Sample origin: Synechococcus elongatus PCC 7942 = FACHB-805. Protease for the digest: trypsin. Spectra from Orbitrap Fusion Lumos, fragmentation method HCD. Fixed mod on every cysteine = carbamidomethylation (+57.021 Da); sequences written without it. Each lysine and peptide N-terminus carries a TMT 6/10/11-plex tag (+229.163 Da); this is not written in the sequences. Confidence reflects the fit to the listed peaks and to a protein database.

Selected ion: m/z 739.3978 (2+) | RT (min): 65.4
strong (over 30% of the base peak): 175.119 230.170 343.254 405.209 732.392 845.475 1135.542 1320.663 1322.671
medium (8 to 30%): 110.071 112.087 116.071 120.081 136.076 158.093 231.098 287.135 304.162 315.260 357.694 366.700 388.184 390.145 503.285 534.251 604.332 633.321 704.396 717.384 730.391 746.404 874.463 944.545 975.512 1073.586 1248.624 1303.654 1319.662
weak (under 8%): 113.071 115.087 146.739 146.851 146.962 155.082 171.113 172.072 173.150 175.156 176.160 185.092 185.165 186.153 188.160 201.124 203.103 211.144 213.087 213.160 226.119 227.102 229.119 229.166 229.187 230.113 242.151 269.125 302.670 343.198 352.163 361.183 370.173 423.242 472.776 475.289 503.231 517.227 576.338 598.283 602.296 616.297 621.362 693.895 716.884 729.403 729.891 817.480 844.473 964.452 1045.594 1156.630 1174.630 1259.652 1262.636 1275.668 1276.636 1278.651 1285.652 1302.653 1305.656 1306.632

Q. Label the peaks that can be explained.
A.
175.119	y1
304.162	y2
405.209	y3
534.251	y4
633.321	y5
746.404	y6
874.463	y7
975.512	y8
1135.542	y9
343.254	b1
503.285	b2
604.332	b3
732.392	b4
845.475	b5
944.545	b6
1073.586	b7
1174.630	b8
158.093	y1-NH3
287.135	y2-NH3
388.184	y3-NH3
517.227	y4-NH3
616.297	y5-NH3
1156.630	b8-H2O
315.260	a1
475.289	a2
576.338	a3
704.396	a4
817.480	a5
1045.594	a7
730.391	precursor-H2O 2+
185.165	int. IV-CO
201.124	int. VE-CO
203.103	int. ET-CO
213.087	int. ET-H2O
213.160	int. IV
229.119	int. VE
230.113	int. TQ
231.098	int. ET
242.151	int. QI
343.198	int. TQI
390.145	int. CTQ
503.231	int. CTQI
112.087	imm R-NH3
230.170	intact tag

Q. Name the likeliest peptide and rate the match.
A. LCTQIVETER
Chance of being right: 99%

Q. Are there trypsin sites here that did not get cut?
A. Missed cleavages: none.

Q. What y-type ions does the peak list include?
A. y1, y2, y3, y4, y5, y6, y7, y8 and y9.

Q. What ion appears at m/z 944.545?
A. At m/z 944.545 the ion is b6, which denotes the first 6 residues (LCTQIV), charge 1+.

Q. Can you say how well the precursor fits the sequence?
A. With a calculated m/z of 739.3977, the error comes to +0.1 ppm.